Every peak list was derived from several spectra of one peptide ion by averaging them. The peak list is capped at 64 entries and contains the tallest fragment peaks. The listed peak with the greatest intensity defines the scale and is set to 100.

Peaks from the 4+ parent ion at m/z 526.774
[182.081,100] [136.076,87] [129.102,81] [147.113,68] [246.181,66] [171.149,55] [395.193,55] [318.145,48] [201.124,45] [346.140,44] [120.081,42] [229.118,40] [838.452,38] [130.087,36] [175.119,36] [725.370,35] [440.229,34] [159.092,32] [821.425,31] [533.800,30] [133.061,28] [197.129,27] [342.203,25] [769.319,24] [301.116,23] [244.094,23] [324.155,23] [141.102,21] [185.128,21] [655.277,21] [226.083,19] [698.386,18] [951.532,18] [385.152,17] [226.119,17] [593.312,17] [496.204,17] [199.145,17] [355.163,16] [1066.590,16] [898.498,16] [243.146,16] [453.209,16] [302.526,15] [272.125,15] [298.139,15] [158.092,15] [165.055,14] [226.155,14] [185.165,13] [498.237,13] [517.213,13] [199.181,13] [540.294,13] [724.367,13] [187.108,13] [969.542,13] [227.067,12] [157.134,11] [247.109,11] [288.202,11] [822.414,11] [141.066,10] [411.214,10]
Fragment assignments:
  147.113 y1 +K
  246.181 y2 +V
  698.386 y6
  898.498 y8 +SL
  969.542 y9 +A
  1066.590 y10 +P
  533.800 y10^2+
  199.145 b2 +VV
  724.367 b7
  129.102 y1-18
  130.087 y1-17
  951.532 y9-18
  171.149 a2
  298.139 int PEA
  324.155 int PPE
  395.193 int PPEA
  453.209 int HSLD
  593.312 int PASLHS
  655.277 int PPEAME
Peptide: VVPPEAMENAPASLHSLDVK
Chance of being right: 90%
Could also be: none close
Modified residues: none; From protein: Probable pyruvate-flavodoxin oxidoreductase (ydbK, P52647)

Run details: Source organism: Escherichia coli. Peptide fragmentation: HCD.